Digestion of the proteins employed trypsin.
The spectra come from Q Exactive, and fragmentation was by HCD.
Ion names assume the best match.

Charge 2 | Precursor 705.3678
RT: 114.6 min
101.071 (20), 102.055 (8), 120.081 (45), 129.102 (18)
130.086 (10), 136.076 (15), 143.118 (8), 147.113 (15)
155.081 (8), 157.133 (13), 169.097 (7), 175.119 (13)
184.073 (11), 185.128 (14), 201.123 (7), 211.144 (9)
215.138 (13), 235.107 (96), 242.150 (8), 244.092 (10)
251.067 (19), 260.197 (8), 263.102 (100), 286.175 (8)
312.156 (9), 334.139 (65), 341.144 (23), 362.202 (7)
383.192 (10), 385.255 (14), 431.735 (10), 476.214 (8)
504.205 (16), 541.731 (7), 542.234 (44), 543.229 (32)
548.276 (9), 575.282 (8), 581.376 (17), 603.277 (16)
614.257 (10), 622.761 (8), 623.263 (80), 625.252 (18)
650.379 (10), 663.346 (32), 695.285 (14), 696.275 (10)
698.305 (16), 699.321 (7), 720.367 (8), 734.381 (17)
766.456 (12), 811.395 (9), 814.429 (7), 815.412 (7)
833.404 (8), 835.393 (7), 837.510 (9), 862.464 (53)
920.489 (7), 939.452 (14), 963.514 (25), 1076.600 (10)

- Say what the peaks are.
  - 147.113: y1
- 260.197: y2
- 650.379: y5
- 862.464: y7
- 431.735: y7++
- 963.514: y8
- 1076.600: y9
- 263.102: b2
- 334.139: b3
- 548.276: b5
- 129.102: y1-H2O
- 130.086: y1-NH3
- 235.107: a2
- 286.175: internal-ALT
- 341.144: internal-PDQ
- 504.205: internal-PDQY
- 603.277: internal-PDQYV
- 101.071: Imm-Q
- 120.081: Imm-F
- 136.076: Imm-Y

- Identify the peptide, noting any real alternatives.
  DFALTPDQYVLK
Posterior probability: 99%

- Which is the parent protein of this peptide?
  Uncharacterized protein (D9Q98_001394, A0A9D4U009), residues 464 to 475.

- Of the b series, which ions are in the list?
  b2, b3 and b5.